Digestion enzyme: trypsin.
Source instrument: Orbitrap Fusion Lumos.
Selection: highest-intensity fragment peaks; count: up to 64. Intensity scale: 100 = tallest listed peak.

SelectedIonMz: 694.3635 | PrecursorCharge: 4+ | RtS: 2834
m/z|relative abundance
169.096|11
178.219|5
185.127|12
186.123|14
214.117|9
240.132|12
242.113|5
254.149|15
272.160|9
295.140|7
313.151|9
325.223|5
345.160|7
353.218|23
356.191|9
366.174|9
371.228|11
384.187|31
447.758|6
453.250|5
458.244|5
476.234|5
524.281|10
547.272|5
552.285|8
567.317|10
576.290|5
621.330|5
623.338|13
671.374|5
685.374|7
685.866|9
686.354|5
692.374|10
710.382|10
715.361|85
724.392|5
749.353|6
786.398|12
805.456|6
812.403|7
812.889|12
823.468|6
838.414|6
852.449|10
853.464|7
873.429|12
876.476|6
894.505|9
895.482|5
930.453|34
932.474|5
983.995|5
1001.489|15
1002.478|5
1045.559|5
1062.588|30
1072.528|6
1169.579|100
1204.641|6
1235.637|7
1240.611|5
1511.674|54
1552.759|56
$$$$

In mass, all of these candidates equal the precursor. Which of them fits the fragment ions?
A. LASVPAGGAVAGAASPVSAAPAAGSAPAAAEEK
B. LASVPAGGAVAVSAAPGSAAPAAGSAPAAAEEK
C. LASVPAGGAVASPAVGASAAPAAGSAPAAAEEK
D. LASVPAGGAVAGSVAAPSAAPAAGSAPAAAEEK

B, sequence LASVPAGGAVAVSAAPGSAAPAAGSAPAAAEEK. b and y ions matched in the spectrum: 16 for A, 18 for B, 16 for C and 16 for D.

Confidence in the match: confident, 99%
Explained peaks:
169.096  int. PA
185.127  b2
214.117  int. AAA
240.132  int. AAP
242.113  int. PGS
254.149  b3-H2O
272.160  b3
313.151  int. APGS
353.218  b4-H2O
371.228  b4
384.187  int. PGSAA
476.234  y4
547.272  y5
576.290  y13-H2O++
715.361  y7
724.392  b9
786.398  y8
805.456  b10-H2O
812.403  y19++
823.468  b10
873.429  y9
894.505  b11
930.453  y10
1001.489  y11
1062.588  b13-H2O
1072.528  y12
1169.579  y13
1240.611  y14
1552.759  y18